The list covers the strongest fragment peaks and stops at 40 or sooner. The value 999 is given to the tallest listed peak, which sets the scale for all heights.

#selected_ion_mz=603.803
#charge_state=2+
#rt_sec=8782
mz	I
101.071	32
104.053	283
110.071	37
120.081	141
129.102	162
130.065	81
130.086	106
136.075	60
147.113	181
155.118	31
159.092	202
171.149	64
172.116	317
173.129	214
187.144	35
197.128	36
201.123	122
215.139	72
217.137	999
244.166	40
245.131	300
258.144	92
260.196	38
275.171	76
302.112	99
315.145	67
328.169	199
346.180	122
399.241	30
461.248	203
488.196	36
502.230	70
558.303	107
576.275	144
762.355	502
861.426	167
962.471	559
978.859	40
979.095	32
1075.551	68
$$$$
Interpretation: MLTVWDWQK, 99%
Calculated monoisotopic mass: 1205.5903 Da
Bond coverage: 8 of 8
Protein: Echinoderm microtubule-associated protein-like 4 (EML4, Q9HC35)
Residues: 390-398
Species: Homo sapiens
Peaks accounted for: 217.14: a2; 962.47: y7; 762.36: y5; 245.13: b2; 104.05: Imm-M; 173.13: int. TV-28; 461.25: y3; 159.09: Imm-W; 328.17: b3-18; 147.11: y1; 861.43: y6; 129.10: y1-18; 576.28: y4; 201.12: int. TV; 346.18: b3; 130.09: y1-17; 302.11: int. WD; 258.14: y2-17; 275.17: y2; 215.14: int. LT; 502.23: int. TVWD; 1075.55: y8; 315.15: int. WQ; 197.13: int. LT-18; 187.14: int. LT-28; 101.07: Imm-Q

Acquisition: The analysed material came from Homo sapiens. The sample: method: Q Exactive, LC-MS/MS. Ions fragmented via HCD.